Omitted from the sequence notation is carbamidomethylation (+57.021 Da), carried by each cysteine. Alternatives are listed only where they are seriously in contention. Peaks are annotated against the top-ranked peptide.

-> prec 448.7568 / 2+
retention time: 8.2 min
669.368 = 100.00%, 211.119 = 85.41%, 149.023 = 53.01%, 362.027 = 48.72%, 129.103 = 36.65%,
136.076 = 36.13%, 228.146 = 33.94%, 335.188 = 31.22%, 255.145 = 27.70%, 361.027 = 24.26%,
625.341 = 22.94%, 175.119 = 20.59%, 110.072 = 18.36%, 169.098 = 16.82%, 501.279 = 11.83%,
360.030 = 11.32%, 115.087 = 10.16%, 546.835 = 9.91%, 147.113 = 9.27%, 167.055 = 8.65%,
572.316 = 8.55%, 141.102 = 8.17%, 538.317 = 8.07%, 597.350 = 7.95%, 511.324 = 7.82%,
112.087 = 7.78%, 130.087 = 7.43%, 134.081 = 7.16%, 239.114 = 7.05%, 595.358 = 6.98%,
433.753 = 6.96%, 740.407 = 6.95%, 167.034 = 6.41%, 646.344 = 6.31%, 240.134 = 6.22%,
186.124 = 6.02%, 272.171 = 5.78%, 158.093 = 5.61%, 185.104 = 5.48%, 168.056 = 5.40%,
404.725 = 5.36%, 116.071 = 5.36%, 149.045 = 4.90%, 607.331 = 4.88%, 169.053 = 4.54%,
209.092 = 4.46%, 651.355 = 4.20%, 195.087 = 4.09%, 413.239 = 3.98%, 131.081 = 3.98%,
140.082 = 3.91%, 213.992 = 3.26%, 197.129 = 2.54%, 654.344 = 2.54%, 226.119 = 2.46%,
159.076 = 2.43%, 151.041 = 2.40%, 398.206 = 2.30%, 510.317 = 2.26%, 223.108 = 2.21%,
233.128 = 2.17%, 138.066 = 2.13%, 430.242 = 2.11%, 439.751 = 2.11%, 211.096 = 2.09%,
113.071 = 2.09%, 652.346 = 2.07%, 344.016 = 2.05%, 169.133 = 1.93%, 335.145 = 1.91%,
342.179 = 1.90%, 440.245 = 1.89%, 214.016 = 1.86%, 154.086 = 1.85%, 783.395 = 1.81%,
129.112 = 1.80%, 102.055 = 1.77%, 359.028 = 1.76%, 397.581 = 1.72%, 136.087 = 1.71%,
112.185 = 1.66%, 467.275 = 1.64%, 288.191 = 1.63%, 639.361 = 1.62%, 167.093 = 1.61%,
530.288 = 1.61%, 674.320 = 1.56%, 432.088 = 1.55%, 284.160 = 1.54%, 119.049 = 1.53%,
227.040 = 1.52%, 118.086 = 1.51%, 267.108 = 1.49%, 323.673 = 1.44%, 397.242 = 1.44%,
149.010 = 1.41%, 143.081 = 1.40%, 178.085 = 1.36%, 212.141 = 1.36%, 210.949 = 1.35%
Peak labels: 175.12 y1 | 272.17 y2 | 430.24 y4 | 501.28 y5 | 572.32 y6 | 669.37 y7 | 335.19 y7++ | 413.24 y8++ | 228.15 b2 | 467.28 b5 | 625.34 b7 | 158.09 y1-NH3 | 255.15 y2-NH3 | 342.18 y3-NH3 | 651.36 y7-H2O | 652.35 y7-NH3 | 404.73 y8-NH3++ | 211.12 b2-NH3 | 607.33 b7-H2O | 597.35 a7 | 439.75 parent-H2O++ | 440.25 parent-NH3++ | 115.09 AA-CO internal | 131.08 AS-CO internal | 141.10 PA-CO internal | 143.08 AA internal | 159.08 AS internal | 169.10 PA internal | 240.13 PAA internal | 398.21 PAAAS internal | 112.09 R-NH3 immonium | 129.11 R immonium
Sequences that fit:
1) ARPAAASPR, 99%
Modified residues: none | Molecular formula: C37H65N15O11 | Monoisotopic mass: 895.4988 Da | Precursor error: +0.3 ppm | Bonds covered: 7 of 8 | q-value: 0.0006 | Taxon: Homo sapiens | Neutral mass: 895.499 Da | Residues whose order the peaks leave open: A6-S7

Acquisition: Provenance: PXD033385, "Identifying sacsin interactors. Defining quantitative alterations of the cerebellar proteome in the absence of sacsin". The study's record names Homo sapiens and Mus musculus. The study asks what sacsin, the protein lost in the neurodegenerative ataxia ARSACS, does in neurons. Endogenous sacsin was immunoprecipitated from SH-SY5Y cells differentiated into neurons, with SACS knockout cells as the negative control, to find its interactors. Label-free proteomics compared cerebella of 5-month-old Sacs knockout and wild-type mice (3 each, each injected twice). Conditions of this sample: strain: SH-SY5Y; material: SH-SY5Y cells differentiated into neurons; genotype: SACS knockout; treatment: anti-sacsin immunoprecipitation; extract: sacsin immunoprecipitation eluate; method: Q Exactive HF. Proteins were proteolysed with trypsin. The experiment used HCD for fragmentation.